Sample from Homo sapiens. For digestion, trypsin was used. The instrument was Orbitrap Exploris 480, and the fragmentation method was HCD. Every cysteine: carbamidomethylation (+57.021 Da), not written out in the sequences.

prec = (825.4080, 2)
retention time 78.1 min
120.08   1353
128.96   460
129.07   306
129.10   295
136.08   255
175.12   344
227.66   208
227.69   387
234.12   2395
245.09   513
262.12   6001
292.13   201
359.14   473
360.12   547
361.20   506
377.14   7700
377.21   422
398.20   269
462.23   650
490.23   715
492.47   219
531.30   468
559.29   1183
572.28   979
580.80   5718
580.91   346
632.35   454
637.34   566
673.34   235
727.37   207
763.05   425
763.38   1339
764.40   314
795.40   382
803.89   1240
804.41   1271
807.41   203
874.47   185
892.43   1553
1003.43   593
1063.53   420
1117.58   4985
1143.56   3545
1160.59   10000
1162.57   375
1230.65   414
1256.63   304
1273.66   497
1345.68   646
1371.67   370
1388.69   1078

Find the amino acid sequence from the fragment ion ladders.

Precursor (2+) at m/z 825.4080: neutral mass 1648.801 Da.

Beginning at water plus a proton (19.018), read the y ions from the C-terminus:
y1 175.12: +156.10 = R
y2 361.20: +186.08 = W
y4 531.30: +170.10 = a gap, perhaps A + V, or G + L/I
y5 632.35: +101.05 = T
y6 763.38: +131.03 = M
y7 892.43: +129.05 = E
y8 1063.53: +171.10 = K(+43.01)
y9 1160.59: +97.06 = P
y10 1273.66: +113.07 = L/I
y11 1388.69: +115.03 = D
Last y ion to MH+: 261.12 = a gap, perhaps F + N

We read the b series from the N-terminus, starting from a proton (1.007):
b2 262.12: +261.11 = a gap, perhaps F + N
b3 377.14: +115.02 = D
b4 490.23: +113.09 = L/I

What the steps support is <gap 261.11>DLPK[Carbamyl]EMT<gap 170.10>WR; they leave the rest open. L is written for L/I.

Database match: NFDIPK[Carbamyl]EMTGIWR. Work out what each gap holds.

NF weighs 261.111, for the gap of 261.11.
GI weighs 170.106, for the gap of 170.10.
The peptide's calculated mass is 1648.803 Da.

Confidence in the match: 90%
Matched peaks: 120.08 is imm(F), 175.12 is y1, 234.12 is a2, 245.09 is b2-NH3, 262.12 is b2, 359.14 is b3-H2O, 360.12 is b3-NH3, 361.20 is y2, 377.14 is b3, 398.20 is int PK[Carbamyl]E, 462.23 is a4, 490.23 is b4, 531.30 is y4, 572.28 is y9-NH3^2, 580.80 is y9^2, 632.35 is y5, 637.34 is y10^2, 763.38 is y6, 892.43 is y7, 1063.53 is y8, 1143.56 is y9-NH3, 1160.59 is y9, 1256.63 is y10-NH3, 1273.66 is y10, 1371.67 is y11-NH3, 1388.69 is y11